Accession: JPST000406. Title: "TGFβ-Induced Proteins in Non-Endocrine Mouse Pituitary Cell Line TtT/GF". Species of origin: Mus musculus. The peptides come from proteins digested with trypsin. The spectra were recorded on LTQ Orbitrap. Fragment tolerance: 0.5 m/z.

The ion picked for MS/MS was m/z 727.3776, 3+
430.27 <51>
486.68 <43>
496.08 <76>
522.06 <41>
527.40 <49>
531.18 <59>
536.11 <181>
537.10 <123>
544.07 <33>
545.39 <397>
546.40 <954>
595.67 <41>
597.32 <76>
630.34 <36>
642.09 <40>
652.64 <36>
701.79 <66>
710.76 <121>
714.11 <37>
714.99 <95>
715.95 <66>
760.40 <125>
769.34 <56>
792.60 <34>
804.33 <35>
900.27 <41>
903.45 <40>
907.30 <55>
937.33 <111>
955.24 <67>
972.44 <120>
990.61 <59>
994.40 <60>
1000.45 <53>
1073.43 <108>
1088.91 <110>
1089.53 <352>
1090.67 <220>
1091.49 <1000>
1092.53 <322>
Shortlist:
1. K(+6)PVVDC(cam)VVSVPSFYTDAER(+6)	99%
Formula: C84[13C]12H150N24O31S
Explained intensity: 76%
Protein match: Heat shock 70 kDa protein 4 (Hspa4, Q61316)
Protein's organism: Mus musculus
Observed mass: 2179.111 Da
Order not fixed by the main ion series: K1-V4, D5-V7, T15-E18
Fragment assignments: b4 at 430.27 | b5-18 at 527.40 | b5 or b10^2 at 545.39 | y9^2 at 546.40 | y5 at 597.32 | b13^2 at 710.76 | y6 at 760.40 | b14^2 at 792.60 | b7 at 804.33 | b8 at 903.45 | y7 at 907.30 | b9-18 at 972.44 | b9 at 990.61 | y8 at 994.40 | b18^2 at 1000.45 | y9-18 at 1073.43 | b10 at 1089.53 | b10 13C at 1090.67 | y9 at 1091.49 | y9 13C at 1092.53